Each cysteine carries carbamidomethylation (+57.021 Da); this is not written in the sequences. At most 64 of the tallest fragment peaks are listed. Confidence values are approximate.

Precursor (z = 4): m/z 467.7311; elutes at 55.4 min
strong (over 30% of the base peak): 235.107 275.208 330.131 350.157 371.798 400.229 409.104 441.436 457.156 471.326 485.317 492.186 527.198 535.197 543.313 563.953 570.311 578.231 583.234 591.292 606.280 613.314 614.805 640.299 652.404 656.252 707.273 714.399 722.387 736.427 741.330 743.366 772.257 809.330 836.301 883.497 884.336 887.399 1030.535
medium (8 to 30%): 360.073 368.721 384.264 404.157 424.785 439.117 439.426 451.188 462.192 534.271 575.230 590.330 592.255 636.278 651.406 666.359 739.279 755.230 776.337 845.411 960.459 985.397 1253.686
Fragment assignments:
275.208  y2
736.427  y6
368.721  y6++
883.497  y7
1253.686  y11
985.397  b9
Potential peptides: {"TDM(+15.99)NHAGEIFSFNLKK": "90%"}
Formula: C82H126N22O26S; Calculated mass: 1866.8934 Da; Mass error: +1.0 ppm; Explained intensity: 13%; Backbone bonds with an ion: 4 of 15; Measured neutral mass: 1866.895 Da

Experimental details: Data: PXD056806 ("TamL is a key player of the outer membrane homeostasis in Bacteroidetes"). The biological material was derived from Flavobacterium johnsoniae. Recorded for this sample: medium: CYE medium. Protease for the digest: trypsin. The instrument in this experiment was timsTOF Pro.